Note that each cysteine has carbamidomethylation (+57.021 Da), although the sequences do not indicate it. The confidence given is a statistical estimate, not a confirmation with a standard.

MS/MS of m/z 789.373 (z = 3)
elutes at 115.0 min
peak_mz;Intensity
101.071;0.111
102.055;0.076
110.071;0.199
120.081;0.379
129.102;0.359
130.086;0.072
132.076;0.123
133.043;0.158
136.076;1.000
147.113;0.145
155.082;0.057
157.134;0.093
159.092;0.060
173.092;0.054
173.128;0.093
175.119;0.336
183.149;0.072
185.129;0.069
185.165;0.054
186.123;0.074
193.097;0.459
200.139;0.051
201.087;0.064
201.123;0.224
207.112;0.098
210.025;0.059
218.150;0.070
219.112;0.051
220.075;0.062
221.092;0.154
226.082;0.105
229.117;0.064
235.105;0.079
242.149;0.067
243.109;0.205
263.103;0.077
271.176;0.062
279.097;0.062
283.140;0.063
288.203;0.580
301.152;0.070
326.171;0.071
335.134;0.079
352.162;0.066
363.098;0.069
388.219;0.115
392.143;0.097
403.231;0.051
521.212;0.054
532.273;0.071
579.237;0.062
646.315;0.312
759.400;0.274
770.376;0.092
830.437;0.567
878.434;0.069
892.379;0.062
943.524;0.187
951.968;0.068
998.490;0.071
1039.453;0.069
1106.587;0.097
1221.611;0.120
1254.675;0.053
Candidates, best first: {"GYNQFAYDGKDYIALNEDLR as its M+1 isotope": "85%", "GYNQ(+0.98)FAYDGKDYIALNEDLR": "5%"}
Deamidation and a 13C precursor both add about 1 Da.
Modifications: none; Formula: C106H153N27O35; Calculated mass: 2364.1022 Da; Explained intensity: 66%; Bonds covered: 14 of 19; Residues whose order the peaks leave open: G1-Y2, A6-K10
Interpreted peaks, taking the likeliest candidate:
mz,ion
136.076,Imm-Y
288.203,y2
830.437,y7
193.097,a2
120.081,Imm-F
175.119,y1
646.315,y5
759.400,y6
201.123,internal-DL-CO
243.109,internal-NQ
943.524,y8
221.092,b2
1221.611,y10
101.071,Imm-Q
1106.587,y9
157.134,internal-IA-CO
335.134,b3
102.055,Imm-E
186.123,internal-GK
532.273,y4
301.152,internal-DGK
878.434,y15++
1039.453,b18++
185.129,internal-IA
951.968,y16++
229.117,internal-DL
271.176,y2-NH3
279.097,internal-YD
219.112,internal-FA
403.231,y3

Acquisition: The sample originates from Homo sapiens. Note that fragmentation was by HCD.